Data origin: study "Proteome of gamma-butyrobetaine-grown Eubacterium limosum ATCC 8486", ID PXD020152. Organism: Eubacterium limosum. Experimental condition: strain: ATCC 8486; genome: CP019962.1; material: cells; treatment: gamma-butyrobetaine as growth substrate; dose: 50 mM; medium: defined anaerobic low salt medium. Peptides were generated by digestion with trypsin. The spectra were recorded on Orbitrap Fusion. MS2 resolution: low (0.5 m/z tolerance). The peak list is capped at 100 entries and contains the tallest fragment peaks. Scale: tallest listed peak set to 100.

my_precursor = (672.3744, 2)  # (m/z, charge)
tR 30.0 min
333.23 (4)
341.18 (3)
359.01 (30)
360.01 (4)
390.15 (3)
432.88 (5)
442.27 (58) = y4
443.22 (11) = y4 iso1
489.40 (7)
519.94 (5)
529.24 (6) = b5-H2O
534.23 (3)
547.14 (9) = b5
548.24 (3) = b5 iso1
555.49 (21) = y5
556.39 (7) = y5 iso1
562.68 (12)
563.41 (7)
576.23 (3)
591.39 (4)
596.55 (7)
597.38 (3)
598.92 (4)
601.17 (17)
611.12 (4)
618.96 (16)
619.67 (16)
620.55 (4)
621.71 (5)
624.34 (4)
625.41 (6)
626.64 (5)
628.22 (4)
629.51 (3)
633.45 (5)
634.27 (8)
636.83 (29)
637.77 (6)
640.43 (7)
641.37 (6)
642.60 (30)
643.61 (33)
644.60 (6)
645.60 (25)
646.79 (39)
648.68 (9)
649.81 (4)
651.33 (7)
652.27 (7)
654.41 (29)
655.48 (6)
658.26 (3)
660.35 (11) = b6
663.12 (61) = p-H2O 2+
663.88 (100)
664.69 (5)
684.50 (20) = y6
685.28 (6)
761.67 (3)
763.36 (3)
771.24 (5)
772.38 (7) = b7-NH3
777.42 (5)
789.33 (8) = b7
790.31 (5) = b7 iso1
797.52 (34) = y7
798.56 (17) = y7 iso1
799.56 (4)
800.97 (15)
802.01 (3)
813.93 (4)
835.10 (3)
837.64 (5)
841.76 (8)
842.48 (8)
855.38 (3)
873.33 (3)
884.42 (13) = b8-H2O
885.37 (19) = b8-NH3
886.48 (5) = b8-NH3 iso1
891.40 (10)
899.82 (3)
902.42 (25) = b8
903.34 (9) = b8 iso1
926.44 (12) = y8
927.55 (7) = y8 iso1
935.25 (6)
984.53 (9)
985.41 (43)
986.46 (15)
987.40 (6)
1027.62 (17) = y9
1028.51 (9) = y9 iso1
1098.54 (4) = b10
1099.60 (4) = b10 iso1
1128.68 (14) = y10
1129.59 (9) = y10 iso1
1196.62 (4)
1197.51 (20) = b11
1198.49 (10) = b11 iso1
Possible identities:
* TNTTELELPVVK: 0.99
Modifications: none | Elemental formula: C59H102N14O21 | Mass error: -0.1 ppm | Matched intensity: 39% | Backbone bonds with an ion: 9 of 11 | Protein match: Lipoprotein (B2M23_17545, A0AAC9W4I9) | Position in protein: 163-174 | Species: Eubacterium limosum | Neutral mass: 1342.734 Da | Stretches of unproven order: T1-N2, P9-V10